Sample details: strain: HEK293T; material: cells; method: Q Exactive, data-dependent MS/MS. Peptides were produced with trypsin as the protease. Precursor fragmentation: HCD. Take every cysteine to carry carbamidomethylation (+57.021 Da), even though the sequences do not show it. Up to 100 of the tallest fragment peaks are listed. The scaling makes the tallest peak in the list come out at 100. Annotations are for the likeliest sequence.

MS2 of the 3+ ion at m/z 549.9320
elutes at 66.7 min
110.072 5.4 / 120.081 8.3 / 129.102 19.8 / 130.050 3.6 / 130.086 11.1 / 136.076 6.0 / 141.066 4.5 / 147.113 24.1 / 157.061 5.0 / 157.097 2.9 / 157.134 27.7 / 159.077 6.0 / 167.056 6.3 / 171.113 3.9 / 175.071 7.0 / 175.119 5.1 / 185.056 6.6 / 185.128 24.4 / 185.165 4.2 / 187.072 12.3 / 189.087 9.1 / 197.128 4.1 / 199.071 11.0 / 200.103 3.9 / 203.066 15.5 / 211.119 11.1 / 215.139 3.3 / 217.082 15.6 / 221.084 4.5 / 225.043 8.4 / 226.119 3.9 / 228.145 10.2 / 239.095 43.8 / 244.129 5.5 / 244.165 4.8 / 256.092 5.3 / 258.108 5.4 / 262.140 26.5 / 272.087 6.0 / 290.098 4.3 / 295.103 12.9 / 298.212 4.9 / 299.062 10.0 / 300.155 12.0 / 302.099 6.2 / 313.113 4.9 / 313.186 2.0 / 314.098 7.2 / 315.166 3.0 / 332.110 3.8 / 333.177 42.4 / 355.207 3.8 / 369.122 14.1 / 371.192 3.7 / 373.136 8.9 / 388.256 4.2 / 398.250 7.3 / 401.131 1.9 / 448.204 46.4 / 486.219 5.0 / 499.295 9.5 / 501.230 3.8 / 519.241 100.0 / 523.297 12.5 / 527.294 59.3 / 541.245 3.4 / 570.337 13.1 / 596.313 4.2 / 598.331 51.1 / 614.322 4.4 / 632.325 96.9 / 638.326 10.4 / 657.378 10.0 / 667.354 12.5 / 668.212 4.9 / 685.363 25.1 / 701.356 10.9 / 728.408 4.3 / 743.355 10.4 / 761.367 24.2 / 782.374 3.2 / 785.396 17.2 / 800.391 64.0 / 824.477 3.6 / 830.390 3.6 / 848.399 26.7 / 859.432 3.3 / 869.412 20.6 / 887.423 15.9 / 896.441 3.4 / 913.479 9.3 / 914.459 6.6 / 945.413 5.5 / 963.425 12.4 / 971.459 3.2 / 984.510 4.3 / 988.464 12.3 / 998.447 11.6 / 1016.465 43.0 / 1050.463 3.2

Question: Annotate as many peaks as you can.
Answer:
129.102 y1-H2O
130.086 y1-NH3
141.066 int. AS-H2O
147.113 y1
159.077 int. AS
171.113 int. LG
175.071 int. SD-CO
185.056 int. SD-H2O
187.072 int. GE
189.087 int. SE-CO
199.071 int. SE-H2O
203.066 int. SD
211.119 b2-NH3
217.082 int. SE
228.145 b2
244.129 y2-H2O
258.108 int. GEA
262.140 y2
272.087 int. SDS-H2O
290.098 int. SDS
300.155 int. LGE
302.099 int. DAD
314.098 int. DSE-H2O
315.166 y3-H2O
332.110 int. DSE
333.177 y3
371.192 int. LGEA
373.136 int. ADAD
398.250 b4
448.204 y4
499.295 a5
501.230 y5-H2O
519.241 y5
527.294 b5
570.337 a6
598.331 b6
632.325 y6
667.354 b7-H2O
685.363 b7
743.355 y7-H2O
761.367 y7
782.374 b8-H2O
800.391 b8
830.390 y8-H2O
848.399 y8
859.432 a9
869.412 b9-H2O
887.423 b9
945.413 y9-H2O
963.425 y9
988.464 a10
998.447 b10-H2O
1016.465 b10
1050.463 y10

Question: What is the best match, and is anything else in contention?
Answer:
1. ARLGEASDSELADADK | 99%
Probable co-eluting peptide: LAQFDYGRK, 2+, precursor 549.29. Ions: b2 185.128, b3 313.186, y4 523.297, y5 638.326, y6 785.396